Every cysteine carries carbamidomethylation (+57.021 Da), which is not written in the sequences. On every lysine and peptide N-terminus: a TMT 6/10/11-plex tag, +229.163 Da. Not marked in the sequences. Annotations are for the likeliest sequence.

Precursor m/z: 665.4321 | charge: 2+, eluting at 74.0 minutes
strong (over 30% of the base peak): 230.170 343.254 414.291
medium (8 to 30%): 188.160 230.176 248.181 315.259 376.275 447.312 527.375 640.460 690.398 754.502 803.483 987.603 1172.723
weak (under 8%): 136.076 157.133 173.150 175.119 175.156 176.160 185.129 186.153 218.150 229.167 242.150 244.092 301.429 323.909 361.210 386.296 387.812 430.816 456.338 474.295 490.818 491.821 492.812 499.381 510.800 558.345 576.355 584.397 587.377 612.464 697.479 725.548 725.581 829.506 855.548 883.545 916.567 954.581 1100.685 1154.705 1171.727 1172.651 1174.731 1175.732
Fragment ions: 157.133 (internal AL-CO) | 185.129 (internal AL) | 230.170 (whole tag) | 244.092 (internal NE) | 315.259 (a1) | 343.254 (b1) | 376.275 (y1) | 386.296 (a2) | 414.291 (b2) | 447.312 (y2) | 499.381 (a3) | 527.375 (b3) | 558.345 (y3-H2O) | 576.355 (y3) | 612.464 (a4) | 640.460 (b4) | 690.398 (y4) | 754.502 (b5) | 803.483 (y5) | 855.548 (a6) | 883.545 (b6) | 916.567 (y6) | 954.581 (b7) | 987.603 (y7)
Ranking:
- LALLNEAK	near certain
Mods: only the fixed ones | Formula: C55[13C]8H110N12[15N]2O16 | Calculated mass: 1328.8433 Da | Explained intensity: 75% | Bonds covered: 7 of 7 | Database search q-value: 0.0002 | Protein's organism: Mus musculus

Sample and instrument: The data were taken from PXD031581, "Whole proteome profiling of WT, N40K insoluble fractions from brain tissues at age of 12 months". Origin (species): Mus musculus. Recorded for this sample: run type: fraction series; material: hippocampus; time: 12 months of age; extract: RIPA-insoluble fraction (8 M urea, 2% SDS); tmt mix: wild type and N40K transgenic; fraction: 30. Proteins were digested with trypsin. Instrument: Q Exactive HF; fragmentation: HCD.